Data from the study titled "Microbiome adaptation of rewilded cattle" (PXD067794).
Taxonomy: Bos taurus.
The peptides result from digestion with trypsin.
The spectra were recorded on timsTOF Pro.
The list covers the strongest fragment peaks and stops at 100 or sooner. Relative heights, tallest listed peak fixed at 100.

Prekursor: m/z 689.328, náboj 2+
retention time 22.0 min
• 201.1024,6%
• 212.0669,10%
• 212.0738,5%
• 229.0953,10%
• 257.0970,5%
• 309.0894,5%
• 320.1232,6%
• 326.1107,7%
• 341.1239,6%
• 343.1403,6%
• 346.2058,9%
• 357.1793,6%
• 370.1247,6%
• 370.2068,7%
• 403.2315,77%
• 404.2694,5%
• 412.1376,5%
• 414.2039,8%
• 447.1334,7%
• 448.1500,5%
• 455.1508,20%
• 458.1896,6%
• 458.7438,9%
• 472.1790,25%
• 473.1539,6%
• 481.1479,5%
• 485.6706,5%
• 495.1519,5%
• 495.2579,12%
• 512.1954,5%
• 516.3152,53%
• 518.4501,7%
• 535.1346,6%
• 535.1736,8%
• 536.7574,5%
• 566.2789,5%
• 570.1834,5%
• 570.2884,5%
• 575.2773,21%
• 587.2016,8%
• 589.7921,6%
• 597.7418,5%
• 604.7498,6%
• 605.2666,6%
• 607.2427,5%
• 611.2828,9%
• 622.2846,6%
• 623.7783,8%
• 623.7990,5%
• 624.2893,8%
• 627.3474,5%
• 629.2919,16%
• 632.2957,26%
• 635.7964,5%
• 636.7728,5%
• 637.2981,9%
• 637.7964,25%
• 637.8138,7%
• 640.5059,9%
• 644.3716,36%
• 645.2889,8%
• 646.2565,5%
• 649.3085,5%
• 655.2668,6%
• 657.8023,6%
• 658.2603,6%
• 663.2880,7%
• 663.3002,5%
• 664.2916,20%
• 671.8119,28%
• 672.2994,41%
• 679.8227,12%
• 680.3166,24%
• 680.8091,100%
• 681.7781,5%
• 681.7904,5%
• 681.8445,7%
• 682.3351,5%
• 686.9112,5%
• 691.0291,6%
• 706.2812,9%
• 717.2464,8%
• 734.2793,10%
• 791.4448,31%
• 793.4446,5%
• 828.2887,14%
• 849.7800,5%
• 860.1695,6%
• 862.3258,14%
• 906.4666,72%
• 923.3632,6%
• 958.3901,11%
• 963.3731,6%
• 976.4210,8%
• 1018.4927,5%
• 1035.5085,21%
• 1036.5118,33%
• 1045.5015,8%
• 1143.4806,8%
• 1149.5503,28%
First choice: NNNEDFQIGQAK - 0.99
Formula: C57H88N18O22 | Theoretical neutral mass: 1376.6321 Da | Share of listed intensity explained: 55% | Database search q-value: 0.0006 | Peptide ends: one end was not made by the enzyme
Ion assignments: 212.07 -> b2-NH3, 229.10 -> b2, 326.11 -> b3-NH3, 343.14 -> b3, 346.21 -> y3, 370.21 -> int. IGQA, 403.23 -> y4, 455.15 -> b4-NH3, 472.18 -> b4, 516.32 -> y5, 566.28 -> y10-H2O++, 570.18 -> b5-NH3, 575.28 -> y10++, 587.20 -> b5, 623.78 -> y11-NH3++, 627.35 -> y6-NH3, 632.30 -> y11++, 644.37 -> y6, 680.32 -> p-H2O++, 680.81 -> p-NH3++, 706.28 -> a6, 717.25 -> b6-NH3, 734.28 -> b6, 791.44 -> y7, 862.33 -> b7, 906.47 -> y8, 958.39 -> b8-NH3, 1018.49 -> y9-NH3, 1035.51 -> y9, 1143.48 -> b10-NH3, 1149.55 -> y10